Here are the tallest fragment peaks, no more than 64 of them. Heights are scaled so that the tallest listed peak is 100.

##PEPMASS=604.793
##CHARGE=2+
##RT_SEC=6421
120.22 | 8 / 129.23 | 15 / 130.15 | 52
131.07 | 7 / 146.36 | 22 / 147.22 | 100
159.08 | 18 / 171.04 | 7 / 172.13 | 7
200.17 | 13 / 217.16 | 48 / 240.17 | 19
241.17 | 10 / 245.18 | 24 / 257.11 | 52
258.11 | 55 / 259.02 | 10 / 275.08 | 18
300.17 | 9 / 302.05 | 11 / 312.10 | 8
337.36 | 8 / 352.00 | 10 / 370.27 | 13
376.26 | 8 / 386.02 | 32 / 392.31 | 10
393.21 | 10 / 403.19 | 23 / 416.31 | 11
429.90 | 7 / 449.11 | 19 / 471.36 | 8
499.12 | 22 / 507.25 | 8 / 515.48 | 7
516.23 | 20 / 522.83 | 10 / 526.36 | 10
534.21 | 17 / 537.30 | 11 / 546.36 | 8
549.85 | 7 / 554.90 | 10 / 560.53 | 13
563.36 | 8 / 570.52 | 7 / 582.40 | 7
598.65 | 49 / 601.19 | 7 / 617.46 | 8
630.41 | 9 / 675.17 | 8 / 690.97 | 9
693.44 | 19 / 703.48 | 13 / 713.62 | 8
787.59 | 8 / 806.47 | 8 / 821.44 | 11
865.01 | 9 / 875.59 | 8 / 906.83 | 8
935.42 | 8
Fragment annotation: 147.22 is y1 | 258.11 is y2-17 | 257.11 is y2-18 | 217.16 is a2 | 245.18 is b2 | 403.19 is y4 | 516.23 is y5 | 693.44 is b5 | 275.08 is y2 | 159.08 is W immonium | 392.31 is b3 | 507.25 is b4 | 806.47 is b6 | 120.22 is F immonium | 675.17 is b5-18
Peptide: MLFDWLGAQQ (prob. 99%)
Modifications: none | Monoisotopic mass: 1207.5696 Da | Cleavages seen: 7 of 9 | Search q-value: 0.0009 | Measured neutral mass: 1207.571 Da | Order not fixed by the main ion series: M1-L2, G7-A8

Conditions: Biological source: Methylorubrum extorquens PA1. Recorded for this sample: strain: PA1; material: bacterial cells; setting: in planta (Arabidopsis thaliana phyllosphere). Enzyme used for proteolysis: trypsin. Fragmentation was carried out by HCD, with Orbitrap Fusion as the instrument. Fragments were measured at unit resolution, so match them within 0.5 m/z.